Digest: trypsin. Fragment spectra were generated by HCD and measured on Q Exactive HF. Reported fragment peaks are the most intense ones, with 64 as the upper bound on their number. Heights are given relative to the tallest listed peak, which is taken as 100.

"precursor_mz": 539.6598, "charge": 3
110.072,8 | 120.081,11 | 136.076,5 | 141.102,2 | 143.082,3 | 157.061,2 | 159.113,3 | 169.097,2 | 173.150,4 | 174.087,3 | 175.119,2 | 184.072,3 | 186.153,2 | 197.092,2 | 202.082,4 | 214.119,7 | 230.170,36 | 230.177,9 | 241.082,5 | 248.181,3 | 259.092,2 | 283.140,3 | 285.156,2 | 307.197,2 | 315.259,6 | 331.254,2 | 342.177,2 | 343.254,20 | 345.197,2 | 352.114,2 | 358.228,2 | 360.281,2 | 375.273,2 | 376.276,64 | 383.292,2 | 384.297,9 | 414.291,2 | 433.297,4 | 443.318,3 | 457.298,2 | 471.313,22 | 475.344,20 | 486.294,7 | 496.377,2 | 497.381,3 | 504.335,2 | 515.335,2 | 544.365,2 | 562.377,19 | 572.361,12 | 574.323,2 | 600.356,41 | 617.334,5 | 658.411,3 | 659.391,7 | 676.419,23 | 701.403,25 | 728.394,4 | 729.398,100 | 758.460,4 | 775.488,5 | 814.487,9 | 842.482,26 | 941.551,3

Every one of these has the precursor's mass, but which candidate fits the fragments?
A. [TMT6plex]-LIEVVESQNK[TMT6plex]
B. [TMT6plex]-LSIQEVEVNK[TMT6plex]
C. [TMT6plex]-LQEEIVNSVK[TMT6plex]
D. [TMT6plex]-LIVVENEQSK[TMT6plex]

Selected: C, [TMT6plex]-LQEEIVNSVK[TMT6plex]. The number of matched b and y ions is 2 for A, 2 for B, 11 for C and 2 for D.

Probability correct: 99%
Interpreted peaks:
- int(NS-CO), 174.087
- int(NS-H2O), 184.072
- int(NS), 202.082
- int(VN), 214.119
- cleaved tag, 230.170
- int(EE-H2O), 241.082
- int(EE), 259.092
- a1, 315.259
- b1, 343.254
- y1, 376.276
- a2, 443.318
- b2, 471.313
- y2, 475.344
- y3-H2O, 544.365
- y3, 562.377
- a3, 572.361
- b3, 600.356
- y4-H2O, 658.411
- y4-NH3, 659.391
- y4, 676.419
- a4, 701.403
- b4, 729.398
- y5-NH3, 758.460
- y5, 775.488
- a5, 814.487
- b5, 842.482
- b6, 941.551